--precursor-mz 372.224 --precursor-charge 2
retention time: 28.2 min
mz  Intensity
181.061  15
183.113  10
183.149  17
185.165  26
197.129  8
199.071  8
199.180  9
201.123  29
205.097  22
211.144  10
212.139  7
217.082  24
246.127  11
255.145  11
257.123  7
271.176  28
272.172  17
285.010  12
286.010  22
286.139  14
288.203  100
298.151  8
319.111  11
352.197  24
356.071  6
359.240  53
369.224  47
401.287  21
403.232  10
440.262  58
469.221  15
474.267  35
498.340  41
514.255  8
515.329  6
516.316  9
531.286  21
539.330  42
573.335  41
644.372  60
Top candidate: VAVDALR - probable
Mods: none
Bond coverage: 5 of 6
Order not shown by the fragments: L6-R7
Fragment annotation:
m/z 288.203: y2
m/z 644.372: y6
m/z 359.240: y3
m/z 573.335: y5
m/z 474.267: y4
m/z 271.176: y2-NH3
m/z 286.139: int AVD

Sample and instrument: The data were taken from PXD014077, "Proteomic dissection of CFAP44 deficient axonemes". Derived from Leishmania mexicana MHOM/GT/2001/U1103. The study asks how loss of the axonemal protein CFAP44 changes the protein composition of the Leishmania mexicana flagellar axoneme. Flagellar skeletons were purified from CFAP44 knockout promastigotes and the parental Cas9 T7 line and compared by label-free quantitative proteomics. Sample conditions: strain: MHOM/GT/2001/U1103 Cas9 T7; material: flagellar skeletons (axonemes) of promastigotes; genotype: parental (Cas9 T7); extract: detergent- and salt-insoluble flagellar skeleton fraction. Digest: trypsin. Acquisition: HCD on Q Exactive.